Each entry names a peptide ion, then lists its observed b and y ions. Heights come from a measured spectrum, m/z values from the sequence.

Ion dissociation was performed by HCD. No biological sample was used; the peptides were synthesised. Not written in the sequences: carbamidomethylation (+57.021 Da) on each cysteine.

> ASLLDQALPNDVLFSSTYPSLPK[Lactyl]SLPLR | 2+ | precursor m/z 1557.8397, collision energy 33
1179.710  100.0 = y10 / 882.541  62.0 = y7 / 699.367  24.9 = b7 / 175.119  24.7 = y1 / 272.160  19.8 = b3 / 385.245  19.6 = b4 / 385.256  19.6 = y3 / 628.330  16.0 = b6

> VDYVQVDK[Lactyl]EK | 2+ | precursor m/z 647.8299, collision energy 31
818.425  100.0 = y6 / 147.113  91.8 = y1 / 378.166  66.8 = b3 / 690.367  57.9 = y5 / 215.103  47.2 = b2 / 591.298  45.6 = y4 / 917.494  45.1 = y7 / 476.271  36.9 = y3
1195.584  35.8 = y9 / 605.293  25.5 = b5 / 276.155  13.0 = y2 / 510.256  11.5 = b8^2+ / 477.234  7.2 = b4 / 409.716  4.5 = y6^2+ / 1148.547  1.5 = b9

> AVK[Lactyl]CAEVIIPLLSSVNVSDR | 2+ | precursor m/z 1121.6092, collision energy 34
1186.643  100.0 = y11 / 175.119  41.6 = y1 / 1299.727  34.2 = y12 / 371.229  31.9 = b3 / 1412.811  24.0 = y13 / 863.422  14.3 = y8 / 1511.879  11.3 = y14 / 590.289  7.8 = y5
1640.922  7.8 = y15 / 377.178  7.8 = y3 / 171.113  5.4 = b2 / 1086.091  5.0 = y19^2+ / 1711.959  4.8 = y16 / 776.390  4.2 = y7 / 976.506  3.7 = y9 / 476.246  3.7 = y4

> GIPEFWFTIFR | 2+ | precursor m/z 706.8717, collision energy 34
1016.535  100.0 = y7 / 869.467  61.4 = y6 / 683.388  55.2 = y5 / 1145.578  45.2 = y8 / 1242.631  34.1 = y9 / 536.319  21.9 = y4 / 175.119  14.0 = y1 / 621.819  7.5 = y9^2+
435.271  6.8 = y3 / 322.187  6.6 = y2 / 171.113  3.8 = b2 / 268.166  1.3 = b3

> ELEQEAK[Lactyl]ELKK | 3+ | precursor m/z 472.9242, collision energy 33
147.113  100.0 = y1 / 394.747  43.6 = y6^2+ / 517.334  35.7 = y4 / 917.530  32.8 = y7 / 717.451  32.2 = y5 / 788.488  31.9 = y6 / 275.208  31.6 = y2 / 243.134  27.3 = b2
388.292  22.1 = y3 / 359.229  17.2 = y5^2+ / 459.269  15.5 = y7^2+ / 523.298  12.9 = y8^2+ / 587.819  10.3 = y9^2+

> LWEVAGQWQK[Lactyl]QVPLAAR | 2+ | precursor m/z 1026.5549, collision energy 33
527.330  100.0 = y5 / 1453.791  57.2 = y12 / 1524.828  48.3 = y13 / 1268.711  45.7 = y10 / 300.171  45.3 = b2 / 429.213  31.1 = b3 / 954.573  28.4 = y8 / 1082.632  28.4 = y9
626.398  22.5 = y6 / 754.457  17.7 = y7 / 175.119  14.7 = y1 / 1396.770  14.3 = y11 / 1623.897  14.2 = y14 / 246.156  11.3 = y2 / 317.193  10.4 = y3 / 1752.939  8.6 = y15
528.282  5.8 = b4 / 599.319  5.1 = b5 / 784.399  4.9 = b7 / 970.478  3.4 = b8 / 430.277  3.0 = y4 / 1298.653  2.8 = b10 / 656.340  1.6 = b6

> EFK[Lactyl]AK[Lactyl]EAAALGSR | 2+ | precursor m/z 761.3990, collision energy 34
1045.564  100.0 = y10 / 974.527  75.8 = y9 / 774.410  65.0 = y8 / 175.119  51.0 = y1 / 645.368  38.1 = y7 / 574.331  21.8 = y6 / 477.234  20.4 = b3 / 319.172  18.7 = y3
1245.680  16.9 = y11 / 503.294  16.7 = y5 / 432.257  11.5 = y4 / 548.271  5.0 = b4 / 623.344  4.8 = y11^2+ / 1090.542  4.3 = b9 / 277.118  3.6 = b2

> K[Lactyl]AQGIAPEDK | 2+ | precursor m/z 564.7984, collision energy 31
488.235  100.0 = y4 / 147.113  89.1 = y1 / 559.272  46.7 = y5 / 262.140  41.1 = y2 / 928.473  36.0 = y9 / 729.378  32.5 = y7 / 400.219  25.4 = b3 / 857.436  19.3 = y8
672.356  11.3 = y6 / 391.182  8.9 = y3 / 434.232  2.6 = b8^2+ / 570.325  2.1 = b5

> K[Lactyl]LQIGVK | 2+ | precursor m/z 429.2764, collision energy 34
147.113  100.0 = y1 / 657.429  89.5 = y6 / 303.203  89.4 = y3 / 416.287  72.0 = y4 / 544.345  60.8 = y5 / 442.266  44.1 = b3 / 314.207  43.7 = b2 / 246.181  21.2 = y2
612.372  5.6 = b5 / 555.350  5.1 = b4

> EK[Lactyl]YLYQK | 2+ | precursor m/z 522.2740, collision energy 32
438.235  100.0 = y3 / 714.382  98.5 = y5 / 147.113  68.7 = y1 / 551.319  41.1 = y4 / 275.171  40.7 = y2 / 769.377  29.9 = b5 / 330.166  26.1 = b2 / 493.229  10.6 = b3
606.313  5.4 = b4 / 914.498  4.5 = y6 / 457.753  3.2 = y6^2+ / 897.435  0.3 = b6